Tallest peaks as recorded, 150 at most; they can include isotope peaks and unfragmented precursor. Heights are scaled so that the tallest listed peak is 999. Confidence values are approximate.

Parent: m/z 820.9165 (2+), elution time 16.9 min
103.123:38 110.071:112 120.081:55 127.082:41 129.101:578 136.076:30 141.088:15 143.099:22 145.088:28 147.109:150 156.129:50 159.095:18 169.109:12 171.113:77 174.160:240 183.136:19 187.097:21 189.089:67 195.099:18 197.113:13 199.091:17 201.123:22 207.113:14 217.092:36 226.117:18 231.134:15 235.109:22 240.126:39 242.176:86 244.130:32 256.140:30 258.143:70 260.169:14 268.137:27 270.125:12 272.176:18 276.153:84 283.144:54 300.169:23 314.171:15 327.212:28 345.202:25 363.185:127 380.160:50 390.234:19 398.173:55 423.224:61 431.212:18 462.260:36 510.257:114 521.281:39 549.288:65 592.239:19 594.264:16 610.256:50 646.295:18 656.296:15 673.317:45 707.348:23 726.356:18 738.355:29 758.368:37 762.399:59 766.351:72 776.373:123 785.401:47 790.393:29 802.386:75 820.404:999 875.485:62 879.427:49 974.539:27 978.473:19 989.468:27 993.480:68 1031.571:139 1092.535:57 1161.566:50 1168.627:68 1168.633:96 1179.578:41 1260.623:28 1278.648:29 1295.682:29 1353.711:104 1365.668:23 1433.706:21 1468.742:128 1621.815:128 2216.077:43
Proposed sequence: ATN(+0.98)GGAHGVINVSVSEK (high, 99%)
PTMs: deamidation on N3; Monoisotopic mass: 1639.8166 Da; Mass error: +1.1 ppm; Order taken from the database: G4-A6, E16-K17
Peak assignments: immonium H (110.071) | y1-H2O (129.101) | y2-H2O (258.143) | y2 (276.153) | y3 (363.185) | b10-H2O++ (431.212) | y4 (462.260) | y5 (549.288) | b7-H2O (592.239) | b7 (610.256) | y15-NH3++ (726.356) | a9 (738.355) | y7 (762.399) | b9 (766.351) | y16++ (785.401) | y8 (875.485) | b10 (879.427) | y9 (974.539) | b11 (993.480) | y10 (1031.571) | b12 (1092.535) | b13-H2O (1161.566) | y11 (1168.633) | b13 (1179.578) | b14-H2O (1260.623) | b14 (1278.648) | y14 (1353.711) | b15 (1365.668) | y15 (1468.742)

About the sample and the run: Cleavage enzyme: trypsin.